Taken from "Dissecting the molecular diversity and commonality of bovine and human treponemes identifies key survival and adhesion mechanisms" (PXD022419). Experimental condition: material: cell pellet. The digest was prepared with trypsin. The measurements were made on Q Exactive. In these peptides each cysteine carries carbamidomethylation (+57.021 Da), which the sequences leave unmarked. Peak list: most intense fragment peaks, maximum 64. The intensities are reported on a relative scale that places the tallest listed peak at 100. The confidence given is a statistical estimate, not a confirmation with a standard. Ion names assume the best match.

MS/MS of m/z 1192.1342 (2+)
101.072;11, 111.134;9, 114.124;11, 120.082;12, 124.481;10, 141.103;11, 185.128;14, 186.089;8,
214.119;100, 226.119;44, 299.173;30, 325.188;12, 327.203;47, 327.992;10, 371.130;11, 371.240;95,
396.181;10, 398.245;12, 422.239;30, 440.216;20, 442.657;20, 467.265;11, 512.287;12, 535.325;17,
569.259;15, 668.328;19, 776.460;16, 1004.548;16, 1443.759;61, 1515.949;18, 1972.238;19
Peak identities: 101.072 = immonium Q; 120.082 = immonium F; 185.128 = LA internal; 186.089 = AN internal; 214.119 = b2; 226.119 = PQ internal; 299.173 = LAN internal; 325.188 = PQV internal; 327.203 = b3; 398.245 = b4; 422.239 = y3; 440.216 = PQVD internal; 512.287 = b5; 535.325 = y4; 569.259 = PQVDE internal; 668.328 = PQVDEV internal; 776.460 = y6; 1443.759 = y12
Shortlist: {"NVLANIDAEPQVDEVLQLFQK": 0.90}
Mods: none
Chemical formula: C106H171N27O35
Source protein: Adenylate kinase (adk, A0A0B7GTS1)
Residues: 185-205
Neutral mass: 2382.254 Da